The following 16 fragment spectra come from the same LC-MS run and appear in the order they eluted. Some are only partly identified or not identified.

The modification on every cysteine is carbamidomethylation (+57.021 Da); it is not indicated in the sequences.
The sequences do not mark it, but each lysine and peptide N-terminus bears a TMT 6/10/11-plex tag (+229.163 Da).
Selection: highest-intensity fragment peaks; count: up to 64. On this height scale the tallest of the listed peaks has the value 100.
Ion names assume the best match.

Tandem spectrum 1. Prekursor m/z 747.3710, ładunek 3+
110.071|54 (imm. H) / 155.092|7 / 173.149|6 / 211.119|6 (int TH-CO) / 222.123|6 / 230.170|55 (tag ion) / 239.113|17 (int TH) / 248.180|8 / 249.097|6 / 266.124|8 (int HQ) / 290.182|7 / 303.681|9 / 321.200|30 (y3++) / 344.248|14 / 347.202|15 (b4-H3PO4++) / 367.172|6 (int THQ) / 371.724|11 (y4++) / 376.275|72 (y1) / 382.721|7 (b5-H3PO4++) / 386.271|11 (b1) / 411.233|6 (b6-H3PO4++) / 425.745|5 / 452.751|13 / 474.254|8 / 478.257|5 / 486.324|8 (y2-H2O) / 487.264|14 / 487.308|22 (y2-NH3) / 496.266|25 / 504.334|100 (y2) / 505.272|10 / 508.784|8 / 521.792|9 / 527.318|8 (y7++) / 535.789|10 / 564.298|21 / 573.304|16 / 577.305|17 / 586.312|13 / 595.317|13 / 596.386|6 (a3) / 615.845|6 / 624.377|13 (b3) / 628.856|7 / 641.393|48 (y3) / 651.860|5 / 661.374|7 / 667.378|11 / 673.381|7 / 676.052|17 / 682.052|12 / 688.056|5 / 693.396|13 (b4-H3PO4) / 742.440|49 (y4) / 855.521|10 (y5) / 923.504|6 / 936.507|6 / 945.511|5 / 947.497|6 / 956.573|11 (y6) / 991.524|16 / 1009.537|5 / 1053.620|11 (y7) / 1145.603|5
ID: RTHS(ph)AGTS(ph)PTITHQK
Conf.: leaning
Alternative assignments: RTHS(ph)AGT(ph)SPTITHQK (doubtful)
The doubt is over which residue is modified.

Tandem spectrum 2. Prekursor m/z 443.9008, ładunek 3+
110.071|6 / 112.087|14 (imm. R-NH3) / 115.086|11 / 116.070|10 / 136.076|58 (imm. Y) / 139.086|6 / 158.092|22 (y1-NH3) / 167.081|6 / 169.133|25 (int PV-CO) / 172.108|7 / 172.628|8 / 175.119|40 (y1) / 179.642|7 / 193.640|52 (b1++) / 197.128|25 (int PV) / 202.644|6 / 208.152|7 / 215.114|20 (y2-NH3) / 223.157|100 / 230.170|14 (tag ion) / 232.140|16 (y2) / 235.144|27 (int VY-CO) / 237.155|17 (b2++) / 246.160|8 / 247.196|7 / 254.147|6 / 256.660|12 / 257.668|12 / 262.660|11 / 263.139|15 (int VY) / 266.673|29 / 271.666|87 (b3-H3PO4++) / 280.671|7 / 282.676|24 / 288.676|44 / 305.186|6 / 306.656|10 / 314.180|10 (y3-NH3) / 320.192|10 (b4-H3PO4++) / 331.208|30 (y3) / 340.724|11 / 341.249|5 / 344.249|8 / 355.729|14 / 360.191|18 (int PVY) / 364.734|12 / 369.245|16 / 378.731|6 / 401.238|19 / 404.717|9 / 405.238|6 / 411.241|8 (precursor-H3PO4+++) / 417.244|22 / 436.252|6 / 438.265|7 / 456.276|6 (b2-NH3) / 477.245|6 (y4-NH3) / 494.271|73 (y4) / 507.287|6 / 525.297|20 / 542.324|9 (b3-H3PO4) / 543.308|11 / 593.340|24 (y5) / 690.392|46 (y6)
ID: RSS(ph)PVYVGR
Conf.: confident
Calculated monoisotopic mass: 1328.6805 Da
Backbone bonds with an ion: 8 of 8

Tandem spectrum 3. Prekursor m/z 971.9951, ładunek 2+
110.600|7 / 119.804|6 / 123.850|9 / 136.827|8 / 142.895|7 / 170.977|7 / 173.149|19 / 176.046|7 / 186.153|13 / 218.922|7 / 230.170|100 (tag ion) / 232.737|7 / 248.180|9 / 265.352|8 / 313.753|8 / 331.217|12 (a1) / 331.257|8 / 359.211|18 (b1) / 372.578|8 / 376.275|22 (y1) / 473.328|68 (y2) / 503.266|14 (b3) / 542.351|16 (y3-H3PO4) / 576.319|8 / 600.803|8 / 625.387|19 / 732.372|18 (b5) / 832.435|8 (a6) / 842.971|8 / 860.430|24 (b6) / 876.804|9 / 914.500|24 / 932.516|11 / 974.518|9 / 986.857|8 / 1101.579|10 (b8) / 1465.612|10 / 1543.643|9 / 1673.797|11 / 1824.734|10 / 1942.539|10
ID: EGSTQQLQTTS(ph)PK
Conf.: fairly confident
Calculated monoisotopic mass: 1941.9814 Da
Backbone bonds with an ion: 7 of 12

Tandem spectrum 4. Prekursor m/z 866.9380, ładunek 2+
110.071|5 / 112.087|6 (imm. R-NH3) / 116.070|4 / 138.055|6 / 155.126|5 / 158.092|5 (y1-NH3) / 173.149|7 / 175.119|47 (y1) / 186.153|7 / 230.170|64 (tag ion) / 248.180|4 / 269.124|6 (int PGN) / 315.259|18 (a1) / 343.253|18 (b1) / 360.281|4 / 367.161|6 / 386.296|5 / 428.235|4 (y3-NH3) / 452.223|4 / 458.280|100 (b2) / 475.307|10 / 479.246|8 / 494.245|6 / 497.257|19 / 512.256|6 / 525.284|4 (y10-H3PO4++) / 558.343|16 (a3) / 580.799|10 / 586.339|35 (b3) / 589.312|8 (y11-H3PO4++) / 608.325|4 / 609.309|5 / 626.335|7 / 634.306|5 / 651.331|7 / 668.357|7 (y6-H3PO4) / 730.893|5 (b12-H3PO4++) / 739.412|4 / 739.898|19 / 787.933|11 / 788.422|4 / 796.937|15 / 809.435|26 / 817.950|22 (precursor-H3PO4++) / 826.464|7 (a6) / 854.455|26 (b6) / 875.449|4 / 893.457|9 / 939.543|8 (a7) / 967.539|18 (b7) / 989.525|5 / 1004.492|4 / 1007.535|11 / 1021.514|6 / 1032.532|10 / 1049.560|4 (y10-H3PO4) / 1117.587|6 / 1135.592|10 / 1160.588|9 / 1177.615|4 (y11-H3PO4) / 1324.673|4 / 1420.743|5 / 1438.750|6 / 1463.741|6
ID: LDQPGNLPGS(ph)NRR
Conf.: confident
Calculated monoisotopic mass: 1731.8620 Da
Backbone bonds with an ion: 6 of 12

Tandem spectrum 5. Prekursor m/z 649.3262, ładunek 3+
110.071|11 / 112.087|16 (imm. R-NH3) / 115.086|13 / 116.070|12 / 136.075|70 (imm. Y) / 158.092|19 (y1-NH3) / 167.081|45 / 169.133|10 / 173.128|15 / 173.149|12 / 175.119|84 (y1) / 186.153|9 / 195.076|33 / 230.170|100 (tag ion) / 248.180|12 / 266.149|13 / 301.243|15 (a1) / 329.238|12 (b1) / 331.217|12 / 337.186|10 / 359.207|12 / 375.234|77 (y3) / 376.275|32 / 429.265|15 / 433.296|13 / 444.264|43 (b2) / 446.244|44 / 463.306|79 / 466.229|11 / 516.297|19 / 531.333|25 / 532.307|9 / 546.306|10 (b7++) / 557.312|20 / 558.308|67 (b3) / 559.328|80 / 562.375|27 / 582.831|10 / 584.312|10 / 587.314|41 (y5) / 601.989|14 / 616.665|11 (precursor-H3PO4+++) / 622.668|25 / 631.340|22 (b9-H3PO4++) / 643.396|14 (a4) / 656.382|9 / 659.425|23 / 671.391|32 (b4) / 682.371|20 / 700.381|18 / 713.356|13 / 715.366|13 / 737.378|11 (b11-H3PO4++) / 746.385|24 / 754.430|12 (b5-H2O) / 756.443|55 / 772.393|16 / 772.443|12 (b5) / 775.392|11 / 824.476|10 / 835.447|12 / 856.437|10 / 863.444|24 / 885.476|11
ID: VDNLTYRTS(ph)PDSLR
Conf.: fairly confident
Alternative assignments: VDNLTYRT(ph)SPDSLR (doubtful)
The doubt is over which residue is modified.
Calculated monoisotopic mass: 1944.9509 Da
Backbone bonds with an ion: 9 of 13

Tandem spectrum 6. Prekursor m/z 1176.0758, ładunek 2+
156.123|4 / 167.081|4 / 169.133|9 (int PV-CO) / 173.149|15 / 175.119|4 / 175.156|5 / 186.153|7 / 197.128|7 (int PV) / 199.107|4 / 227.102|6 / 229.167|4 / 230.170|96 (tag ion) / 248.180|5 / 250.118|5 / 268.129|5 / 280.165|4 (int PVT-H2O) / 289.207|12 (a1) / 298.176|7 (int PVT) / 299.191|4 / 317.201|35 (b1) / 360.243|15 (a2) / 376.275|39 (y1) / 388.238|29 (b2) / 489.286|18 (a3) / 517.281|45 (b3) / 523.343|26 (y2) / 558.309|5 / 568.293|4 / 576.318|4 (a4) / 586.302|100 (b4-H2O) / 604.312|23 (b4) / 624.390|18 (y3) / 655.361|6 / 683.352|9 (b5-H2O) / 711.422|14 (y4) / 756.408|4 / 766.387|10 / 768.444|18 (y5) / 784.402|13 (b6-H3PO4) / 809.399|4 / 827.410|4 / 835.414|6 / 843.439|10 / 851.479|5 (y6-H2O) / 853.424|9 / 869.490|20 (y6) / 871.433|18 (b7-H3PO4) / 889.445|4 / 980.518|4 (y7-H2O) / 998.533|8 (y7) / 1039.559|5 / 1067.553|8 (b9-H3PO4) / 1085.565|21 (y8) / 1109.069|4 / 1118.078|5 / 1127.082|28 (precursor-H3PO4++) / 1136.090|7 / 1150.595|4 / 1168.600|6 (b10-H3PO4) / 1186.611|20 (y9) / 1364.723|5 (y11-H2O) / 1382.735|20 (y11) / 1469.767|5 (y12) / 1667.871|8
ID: SAESPT(ph)SPVTSETGSTFK
Conf.: tentative
Alternative assignments: SAES(ph)PTSPVTSETGSTFK (doubtful); SAESPTS(ph)PVTSETGSTFK (doubtful); SAESPTSPVTS(ph)ETGSTFK (doubtful)
The doubt is over which residue is modified.

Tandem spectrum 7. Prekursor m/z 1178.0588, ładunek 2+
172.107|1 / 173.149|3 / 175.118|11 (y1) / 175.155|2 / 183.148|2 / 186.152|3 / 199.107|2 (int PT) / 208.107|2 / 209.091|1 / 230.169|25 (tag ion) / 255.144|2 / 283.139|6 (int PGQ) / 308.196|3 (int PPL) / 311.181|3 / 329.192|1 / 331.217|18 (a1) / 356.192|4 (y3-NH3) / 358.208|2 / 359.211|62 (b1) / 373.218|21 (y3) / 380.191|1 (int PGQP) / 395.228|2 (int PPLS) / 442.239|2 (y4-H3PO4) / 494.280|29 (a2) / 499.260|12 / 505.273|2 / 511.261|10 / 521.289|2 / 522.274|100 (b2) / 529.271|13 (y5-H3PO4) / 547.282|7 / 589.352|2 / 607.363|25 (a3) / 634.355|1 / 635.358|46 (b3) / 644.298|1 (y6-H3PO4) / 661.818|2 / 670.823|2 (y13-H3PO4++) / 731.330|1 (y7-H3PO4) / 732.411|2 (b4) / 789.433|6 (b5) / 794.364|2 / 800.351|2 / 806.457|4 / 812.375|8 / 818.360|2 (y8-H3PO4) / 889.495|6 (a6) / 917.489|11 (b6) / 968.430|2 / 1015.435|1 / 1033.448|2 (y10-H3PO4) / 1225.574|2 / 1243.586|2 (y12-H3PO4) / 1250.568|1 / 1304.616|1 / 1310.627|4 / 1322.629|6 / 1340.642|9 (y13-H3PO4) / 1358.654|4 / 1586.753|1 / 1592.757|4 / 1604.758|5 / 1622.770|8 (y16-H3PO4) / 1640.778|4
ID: EYIPGQPPLSQSSDSS(ph)PTR
Conf.: fairly confident
Calculated monoisotopic mass: 2354.0994 Da
Backbone bonds with an ion: 8 of 18

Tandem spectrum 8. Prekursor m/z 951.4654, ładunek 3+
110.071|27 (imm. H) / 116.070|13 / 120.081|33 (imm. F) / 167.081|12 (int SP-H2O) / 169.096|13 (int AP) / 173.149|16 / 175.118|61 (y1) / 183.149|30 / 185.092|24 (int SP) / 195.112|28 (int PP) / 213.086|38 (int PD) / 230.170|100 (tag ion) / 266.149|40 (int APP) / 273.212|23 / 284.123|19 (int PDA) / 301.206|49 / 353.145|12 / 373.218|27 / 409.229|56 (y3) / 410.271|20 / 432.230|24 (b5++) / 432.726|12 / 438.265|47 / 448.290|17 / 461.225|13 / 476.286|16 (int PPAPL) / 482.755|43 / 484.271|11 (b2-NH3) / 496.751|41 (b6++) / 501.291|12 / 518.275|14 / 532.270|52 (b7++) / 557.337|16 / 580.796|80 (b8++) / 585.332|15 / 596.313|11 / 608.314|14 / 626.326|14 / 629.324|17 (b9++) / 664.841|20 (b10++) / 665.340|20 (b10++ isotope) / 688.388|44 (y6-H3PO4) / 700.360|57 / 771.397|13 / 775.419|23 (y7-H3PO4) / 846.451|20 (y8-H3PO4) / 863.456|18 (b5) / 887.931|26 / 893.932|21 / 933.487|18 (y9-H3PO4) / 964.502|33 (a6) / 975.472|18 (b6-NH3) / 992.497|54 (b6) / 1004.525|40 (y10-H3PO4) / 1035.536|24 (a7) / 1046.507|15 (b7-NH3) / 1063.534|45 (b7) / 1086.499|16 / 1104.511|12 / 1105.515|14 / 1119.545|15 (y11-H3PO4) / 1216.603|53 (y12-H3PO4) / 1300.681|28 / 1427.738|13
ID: RDFTNEAPPAPLPDASASPLS(ph)PHR
Conf.: confident
Calculated monoisotopic mass: 2851.3857 Da
Backbone bonds with an ion: 8 of 23

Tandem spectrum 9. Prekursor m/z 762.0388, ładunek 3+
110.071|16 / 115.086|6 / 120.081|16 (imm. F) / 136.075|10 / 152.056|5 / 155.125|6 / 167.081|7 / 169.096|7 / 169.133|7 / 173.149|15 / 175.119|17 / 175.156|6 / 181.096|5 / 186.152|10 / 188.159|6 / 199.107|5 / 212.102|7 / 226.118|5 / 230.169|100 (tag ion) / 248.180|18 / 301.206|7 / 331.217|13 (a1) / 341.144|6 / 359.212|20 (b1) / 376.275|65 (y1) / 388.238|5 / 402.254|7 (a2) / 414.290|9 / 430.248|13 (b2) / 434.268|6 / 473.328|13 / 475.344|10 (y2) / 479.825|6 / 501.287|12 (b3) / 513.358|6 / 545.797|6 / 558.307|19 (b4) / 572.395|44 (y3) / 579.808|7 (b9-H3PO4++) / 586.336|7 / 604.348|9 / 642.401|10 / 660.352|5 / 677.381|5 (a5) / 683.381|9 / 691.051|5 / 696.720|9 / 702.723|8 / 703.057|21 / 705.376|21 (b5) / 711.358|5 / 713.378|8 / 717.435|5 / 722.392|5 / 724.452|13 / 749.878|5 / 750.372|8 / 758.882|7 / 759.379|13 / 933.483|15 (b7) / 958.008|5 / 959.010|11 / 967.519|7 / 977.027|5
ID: EAAGFLDRS(ph)TSST(ph)PVK
Conf.: tentative
Alternative assignments: EAAGFLDRS(ph)TSS(ph)TPVK (doubtful); EAAGFLDRS(ph)TS(ph)STPVK (doubtful); EAAGFLDRSTSS(ph)T(ph)PVK (doubtful)
The doubt is over which residue is modified.

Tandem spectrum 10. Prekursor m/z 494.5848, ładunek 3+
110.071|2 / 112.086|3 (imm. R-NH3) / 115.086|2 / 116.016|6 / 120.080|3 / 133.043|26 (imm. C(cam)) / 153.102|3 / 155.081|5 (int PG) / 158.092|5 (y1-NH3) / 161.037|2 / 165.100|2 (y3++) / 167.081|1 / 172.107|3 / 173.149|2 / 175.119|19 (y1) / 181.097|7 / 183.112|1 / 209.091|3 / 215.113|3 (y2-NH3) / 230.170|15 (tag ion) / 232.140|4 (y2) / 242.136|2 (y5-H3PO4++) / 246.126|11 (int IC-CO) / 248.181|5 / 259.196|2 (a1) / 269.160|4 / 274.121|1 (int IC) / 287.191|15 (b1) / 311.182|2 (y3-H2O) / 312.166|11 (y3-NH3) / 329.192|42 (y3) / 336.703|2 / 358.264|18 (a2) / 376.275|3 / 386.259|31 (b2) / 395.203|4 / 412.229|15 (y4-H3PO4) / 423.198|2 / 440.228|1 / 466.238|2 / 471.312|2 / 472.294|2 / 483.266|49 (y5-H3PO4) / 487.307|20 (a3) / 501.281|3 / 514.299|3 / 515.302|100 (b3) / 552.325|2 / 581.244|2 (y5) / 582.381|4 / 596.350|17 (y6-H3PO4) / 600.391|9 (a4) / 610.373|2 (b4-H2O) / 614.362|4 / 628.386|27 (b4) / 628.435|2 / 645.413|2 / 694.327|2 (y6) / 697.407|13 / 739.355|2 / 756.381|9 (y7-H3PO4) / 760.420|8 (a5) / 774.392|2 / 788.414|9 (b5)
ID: GVEICIAT(ph)PGR
Conf.: confident
Calculated monoisotopic mass: 1480.7312 Da
Backbone bonds with an ion: 9 of 10

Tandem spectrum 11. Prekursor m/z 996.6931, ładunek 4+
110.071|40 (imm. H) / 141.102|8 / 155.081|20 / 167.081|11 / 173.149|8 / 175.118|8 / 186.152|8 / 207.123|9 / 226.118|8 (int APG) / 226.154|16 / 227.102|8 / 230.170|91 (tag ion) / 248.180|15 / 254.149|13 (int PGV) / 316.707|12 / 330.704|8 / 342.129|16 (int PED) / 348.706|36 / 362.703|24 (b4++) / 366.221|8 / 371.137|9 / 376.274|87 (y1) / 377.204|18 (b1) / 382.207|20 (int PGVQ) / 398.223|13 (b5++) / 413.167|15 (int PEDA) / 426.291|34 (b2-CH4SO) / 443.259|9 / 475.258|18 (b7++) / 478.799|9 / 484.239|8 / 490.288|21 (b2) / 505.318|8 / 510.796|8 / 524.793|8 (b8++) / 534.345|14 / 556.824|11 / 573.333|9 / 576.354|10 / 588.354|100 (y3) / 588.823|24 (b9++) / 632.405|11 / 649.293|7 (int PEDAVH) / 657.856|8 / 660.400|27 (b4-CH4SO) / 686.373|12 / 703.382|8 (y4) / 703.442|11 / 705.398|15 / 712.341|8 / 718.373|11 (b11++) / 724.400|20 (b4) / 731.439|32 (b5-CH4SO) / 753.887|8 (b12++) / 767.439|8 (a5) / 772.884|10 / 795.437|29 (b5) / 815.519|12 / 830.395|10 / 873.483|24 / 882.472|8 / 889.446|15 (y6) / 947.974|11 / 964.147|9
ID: M(ox)LPHAPGVQMQAIPEDAVHEDS(ph)GDEDGEDPDK
Conf.: fairly confident
Calculated monoisotopic mass: 3982.7644 Da
Backbone bonds with an ion: 13 of 31

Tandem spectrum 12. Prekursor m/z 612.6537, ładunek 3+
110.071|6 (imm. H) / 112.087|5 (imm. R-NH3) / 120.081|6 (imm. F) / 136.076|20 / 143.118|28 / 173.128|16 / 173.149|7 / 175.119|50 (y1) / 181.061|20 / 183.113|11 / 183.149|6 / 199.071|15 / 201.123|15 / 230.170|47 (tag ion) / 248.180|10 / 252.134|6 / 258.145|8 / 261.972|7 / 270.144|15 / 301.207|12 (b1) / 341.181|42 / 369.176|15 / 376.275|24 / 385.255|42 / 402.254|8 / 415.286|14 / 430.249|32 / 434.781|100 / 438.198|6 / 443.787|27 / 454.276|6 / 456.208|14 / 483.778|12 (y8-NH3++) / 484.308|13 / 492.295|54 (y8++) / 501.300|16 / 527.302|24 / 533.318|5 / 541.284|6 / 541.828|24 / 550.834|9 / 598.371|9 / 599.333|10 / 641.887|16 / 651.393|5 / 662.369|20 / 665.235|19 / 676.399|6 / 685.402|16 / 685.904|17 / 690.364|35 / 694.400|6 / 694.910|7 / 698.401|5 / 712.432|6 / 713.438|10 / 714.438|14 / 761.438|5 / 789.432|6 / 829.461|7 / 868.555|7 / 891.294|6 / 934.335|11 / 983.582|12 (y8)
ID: AFTHS(ph)STLTRHLR
Conf.: tentative
Alternative assignments: AFT(ph)HSSTLTRHLR (doubtful)
The doubt is over which residue is modified.

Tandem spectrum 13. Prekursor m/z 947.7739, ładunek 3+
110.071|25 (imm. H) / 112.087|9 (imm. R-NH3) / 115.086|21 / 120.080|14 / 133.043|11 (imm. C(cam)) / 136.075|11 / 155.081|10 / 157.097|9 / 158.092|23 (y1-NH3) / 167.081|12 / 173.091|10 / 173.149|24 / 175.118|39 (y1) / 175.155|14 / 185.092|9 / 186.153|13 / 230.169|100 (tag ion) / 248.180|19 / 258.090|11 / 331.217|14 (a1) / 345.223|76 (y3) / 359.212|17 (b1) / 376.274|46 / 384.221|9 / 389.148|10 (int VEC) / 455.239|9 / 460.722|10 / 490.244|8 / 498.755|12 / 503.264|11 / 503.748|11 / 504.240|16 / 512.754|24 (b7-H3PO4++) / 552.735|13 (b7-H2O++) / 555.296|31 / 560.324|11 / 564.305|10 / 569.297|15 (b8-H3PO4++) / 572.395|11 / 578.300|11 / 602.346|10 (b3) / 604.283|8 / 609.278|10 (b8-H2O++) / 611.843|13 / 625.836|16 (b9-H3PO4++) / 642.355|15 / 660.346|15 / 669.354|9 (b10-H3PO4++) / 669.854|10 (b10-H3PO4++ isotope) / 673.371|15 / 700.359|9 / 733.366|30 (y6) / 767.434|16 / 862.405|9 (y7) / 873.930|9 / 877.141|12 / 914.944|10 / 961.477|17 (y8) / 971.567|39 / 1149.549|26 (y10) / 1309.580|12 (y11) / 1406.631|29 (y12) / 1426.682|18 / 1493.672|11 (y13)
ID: ESRSHES(ph)LLSPCSTVECLDLGR
Conf.: tentative
Alternative assignments: ESRS(ph)HESLLSPCSTVECLDLGR (doubtful)
The doubt is over which residue is modified.

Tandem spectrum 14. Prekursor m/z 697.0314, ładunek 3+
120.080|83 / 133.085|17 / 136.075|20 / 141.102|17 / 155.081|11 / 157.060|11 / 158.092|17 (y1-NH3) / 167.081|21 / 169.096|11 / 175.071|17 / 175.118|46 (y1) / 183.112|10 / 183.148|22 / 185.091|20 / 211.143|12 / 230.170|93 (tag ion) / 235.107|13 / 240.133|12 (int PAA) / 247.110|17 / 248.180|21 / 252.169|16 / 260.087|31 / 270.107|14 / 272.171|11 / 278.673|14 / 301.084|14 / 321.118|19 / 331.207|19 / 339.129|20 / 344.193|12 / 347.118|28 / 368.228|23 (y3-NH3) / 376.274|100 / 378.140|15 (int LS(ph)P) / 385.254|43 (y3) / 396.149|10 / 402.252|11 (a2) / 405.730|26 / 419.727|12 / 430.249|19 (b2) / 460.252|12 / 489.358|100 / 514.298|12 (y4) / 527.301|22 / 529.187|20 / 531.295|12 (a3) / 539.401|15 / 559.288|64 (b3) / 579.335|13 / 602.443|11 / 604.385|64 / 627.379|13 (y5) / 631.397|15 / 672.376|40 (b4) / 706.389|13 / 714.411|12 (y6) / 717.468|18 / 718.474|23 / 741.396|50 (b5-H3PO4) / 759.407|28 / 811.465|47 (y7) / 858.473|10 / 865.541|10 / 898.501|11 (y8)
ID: AEELS(ph)PAALSPSLEPIR
Conf.: leaning
Alternative assignments: AEELSPAALS(ph)PSLEPIR (doubtful)
The doubt is over which residue is modified.

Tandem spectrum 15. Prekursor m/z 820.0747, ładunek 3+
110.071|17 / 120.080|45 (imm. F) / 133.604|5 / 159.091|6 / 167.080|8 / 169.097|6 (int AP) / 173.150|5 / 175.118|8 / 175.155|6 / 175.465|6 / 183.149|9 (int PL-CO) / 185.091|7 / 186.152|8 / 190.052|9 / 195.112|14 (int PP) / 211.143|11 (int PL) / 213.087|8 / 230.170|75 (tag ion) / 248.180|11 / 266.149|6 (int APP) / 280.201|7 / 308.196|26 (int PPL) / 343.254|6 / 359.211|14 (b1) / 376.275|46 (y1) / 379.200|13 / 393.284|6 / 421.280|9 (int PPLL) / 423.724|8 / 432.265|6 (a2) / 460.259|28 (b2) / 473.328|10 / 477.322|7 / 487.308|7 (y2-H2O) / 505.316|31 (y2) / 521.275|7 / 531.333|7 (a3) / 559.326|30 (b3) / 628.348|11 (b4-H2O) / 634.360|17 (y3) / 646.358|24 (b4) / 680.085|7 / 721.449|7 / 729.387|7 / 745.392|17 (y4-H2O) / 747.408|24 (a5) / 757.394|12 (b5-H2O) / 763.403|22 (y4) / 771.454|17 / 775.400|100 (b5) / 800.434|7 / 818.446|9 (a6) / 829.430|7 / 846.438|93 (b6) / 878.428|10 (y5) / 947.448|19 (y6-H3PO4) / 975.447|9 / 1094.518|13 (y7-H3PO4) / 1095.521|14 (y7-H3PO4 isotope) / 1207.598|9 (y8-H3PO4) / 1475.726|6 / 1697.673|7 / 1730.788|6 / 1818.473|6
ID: ETVSEAPPLLFS(ph)DEEEK
Conf.: confident
Calculated monoisotopic mass: 2457.1970 Da
Backbone bonds with an ion: 11 of 16

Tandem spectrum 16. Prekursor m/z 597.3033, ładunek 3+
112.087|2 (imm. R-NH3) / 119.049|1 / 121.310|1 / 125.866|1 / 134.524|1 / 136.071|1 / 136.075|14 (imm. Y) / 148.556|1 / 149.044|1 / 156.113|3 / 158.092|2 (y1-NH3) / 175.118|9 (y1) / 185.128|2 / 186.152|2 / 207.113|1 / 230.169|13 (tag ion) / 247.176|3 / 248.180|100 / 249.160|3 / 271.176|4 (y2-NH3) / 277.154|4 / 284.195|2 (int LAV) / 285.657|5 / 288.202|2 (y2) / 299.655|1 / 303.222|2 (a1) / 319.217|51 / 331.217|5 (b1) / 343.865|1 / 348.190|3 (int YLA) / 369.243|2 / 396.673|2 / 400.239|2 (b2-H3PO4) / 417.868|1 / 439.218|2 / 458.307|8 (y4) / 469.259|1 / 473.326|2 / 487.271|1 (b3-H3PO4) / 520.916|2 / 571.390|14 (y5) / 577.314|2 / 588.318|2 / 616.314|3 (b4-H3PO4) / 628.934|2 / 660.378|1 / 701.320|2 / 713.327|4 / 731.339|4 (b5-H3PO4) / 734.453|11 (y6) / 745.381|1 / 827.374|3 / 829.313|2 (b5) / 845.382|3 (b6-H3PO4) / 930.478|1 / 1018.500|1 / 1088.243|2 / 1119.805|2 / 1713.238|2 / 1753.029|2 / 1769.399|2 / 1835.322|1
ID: TS(ph)SEDNLYLAVLR
Conf.: leaning
Alternative assignments: TSS(ph)EDNLYLAVLR (doubtful)
The doubt is over which residue is modified.

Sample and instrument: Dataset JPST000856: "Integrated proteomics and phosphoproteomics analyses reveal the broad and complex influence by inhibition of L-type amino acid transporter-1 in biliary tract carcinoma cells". The sample is from Homo sapiens. Sample details: strain: HuCCT1; material: biliary tract cancer cells; extract: IMAC phosphopeptide enrichment. Proteins were digested with trypsin. MS used: Q Exactive.